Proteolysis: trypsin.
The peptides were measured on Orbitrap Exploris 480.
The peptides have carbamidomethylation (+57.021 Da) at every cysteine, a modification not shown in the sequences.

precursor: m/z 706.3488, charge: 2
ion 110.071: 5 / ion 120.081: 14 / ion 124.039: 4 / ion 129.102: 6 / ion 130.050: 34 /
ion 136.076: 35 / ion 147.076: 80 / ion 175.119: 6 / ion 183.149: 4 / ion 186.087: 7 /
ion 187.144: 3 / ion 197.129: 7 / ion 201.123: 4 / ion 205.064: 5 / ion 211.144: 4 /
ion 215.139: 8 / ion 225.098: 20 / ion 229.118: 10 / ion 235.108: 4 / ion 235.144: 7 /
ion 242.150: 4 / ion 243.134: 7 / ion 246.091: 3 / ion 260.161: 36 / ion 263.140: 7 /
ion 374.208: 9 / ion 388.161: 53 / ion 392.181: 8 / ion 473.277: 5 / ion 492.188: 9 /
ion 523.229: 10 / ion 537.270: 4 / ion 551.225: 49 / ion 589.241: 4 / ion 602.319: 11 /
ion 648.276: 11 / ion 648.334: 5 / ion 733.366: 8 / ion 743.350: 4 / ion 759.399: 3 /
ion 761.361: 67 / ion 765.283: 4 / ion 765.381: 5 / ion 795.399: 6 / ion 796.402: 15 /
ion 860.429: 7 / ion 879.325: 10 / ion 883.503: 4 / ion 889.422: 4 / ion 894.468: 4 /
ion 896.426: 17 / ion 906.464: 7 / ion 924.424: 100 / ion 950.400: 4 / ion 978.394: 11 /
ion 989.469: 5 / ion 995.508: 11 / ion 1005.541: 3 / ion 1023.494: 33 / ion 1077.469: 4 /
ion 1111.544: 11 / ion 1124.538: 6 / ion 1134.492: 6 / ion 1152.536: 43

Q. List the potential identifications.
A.
#1 SHYYPIYVELQ (0.99)

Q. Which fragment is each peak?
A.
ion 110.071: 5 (Imm-H) / ion 120.081: 14 (none) / ion 124.039: 4 (none) / ion 129.102: 6 (none) / ion 130.050: 34 (y1-NH3+) /
ion 136.076: 35 (Imm-Y) / ion 147.076: 80 (y1+) / ion 175.119: 6 (none) / ion 183.149: 4 (int(PI-CO)) / ion 186.087: 7 (none) /
ion 187.144: 3 (none) / ion 197.129: 7 (none) / ion 201.123: 4 (int(VE-CO)) / ion 205.064: 5 (none) / ion 211.144: 4 (int(PI)) /
ion 215.139: 8 (none) / ion 225.098: 20 (b2+) / ion 229.118: 10 (int(VE)) / ion 235.108: 4 (none) / ion 235.144: 7 (int(YV-CO)) /
ion 242.150: 4 (y2-H2O+) / ion 243.134: 7 (y2-NH3+) / ion 246.091: 3 (none) / ion 260.161: 36 (y2+) / ion 263.140: 7 (int(YV)) /
ion 374.208: 9 (int(YPI)) / ion 388.161: 53 (b3+) / ion 392.181: 8 (int(YVE)) / ion 473.277: 5 (int(PIYV)) / ion 492.188: 9 (none) /
ion 523.229: 10 (a4+) / ion 537.270: 4 (int(YYPI)) / ion 551.225: 49 (b4+) / ion 589.241: 4 (none) / ion 602.319: 11 (int(PIYVE)) /
ion 648.276: 11 (b5+) / ion 648.334: 5 (none) / ion 733.366: 8 (a6+) / ion 743.350: 4 (b6-H2O+) / ion 759.399: 3 (none) /
ion 761.361: 67 (b6+) / ion 765.283: 4 (none) / ion 765.381: 5 (none) / ion 795.399: 6 (none) / ion 796.402: 15 (none) /
ion 860.429: 7 (none) / ion 879.325: 10 (none) / ion 883.503: 4 (none) / ion 889.422: 4 (none) / ion 894.468: 4 (none) /
ion 896.426: 17 (a7+) / ion 906.464: 7 (none) / ion 924.424: 100 (b7+) / ion 950.400: 4 (none) / ion 978.394: 11 (none) /
ion 989.469: 5 (none) / ion 995.508: 11 (none) / ion 1005.541: 3 (none) / ion 1023.494: 33 (b8+) / ion 1077.469: 4 (none) /
ion 1111.544: 11 (none) / ion 1124.538: 6 (a9+) / ion 1134.492: 6 (none) / ion 1152.536: 43 (b9+)

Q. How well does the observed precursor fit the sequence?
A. Using the theoretical m/z of 706.3483, one obtains an error of +0.8 ppm.

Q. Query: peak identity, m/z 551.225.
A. m/z 551.225, ion b4+, the first 4 residues (SHYY), charge 1+.